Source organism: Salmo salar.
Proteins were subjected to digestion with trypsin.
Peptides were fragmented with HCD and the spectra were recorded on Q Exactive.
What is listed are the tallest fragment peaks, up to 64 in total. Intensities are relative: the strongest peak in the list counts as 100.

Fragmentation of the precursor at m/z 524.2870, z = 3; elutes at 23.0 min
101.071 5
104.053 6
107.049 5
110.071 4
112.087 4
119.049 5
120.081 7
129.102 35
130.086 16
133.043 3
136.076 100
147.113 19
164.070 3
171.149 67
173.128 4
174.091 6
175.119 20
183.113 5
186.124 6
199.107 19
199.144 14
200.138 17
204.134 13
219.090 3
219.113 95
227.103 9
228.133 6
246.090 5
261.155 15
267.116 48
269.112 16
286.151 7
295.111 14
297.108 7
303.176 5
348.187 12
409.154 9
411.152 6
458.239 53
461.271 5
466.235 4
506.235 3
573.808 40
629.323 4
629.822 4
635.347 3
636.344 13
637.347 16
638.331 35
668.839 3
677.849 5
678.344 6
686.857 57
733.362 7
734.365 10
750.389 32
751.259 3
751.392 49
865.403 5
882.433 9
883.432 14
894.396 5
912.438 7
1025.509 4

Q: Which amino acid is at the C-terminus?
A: Lysine, K.

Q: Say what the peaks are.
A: y1 at 147.113, y2 at 204.134, y3 at 261.155, y4 at 348.187, y5 at 461.271, y11(2+) at 573.808, y12(2+) at 638.331, y13(2+) at 686.857, y13(3+) at 458.239, b2 at 199.144, y1-H2O at 129.102, y1-NH3 at 130.086, y2-H2O at 186.124, y12-H2O(2+) at 629.323, y12-NH3(2+) at 629.822, y13-H2O(2+) at 677.849, y13-NH3(2+) at 678.344, a2 at 171.149, imm. R-NH3 at 112.087

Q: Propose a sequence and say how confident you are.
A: VVPEGIRTEELSGGK (prob. 99%)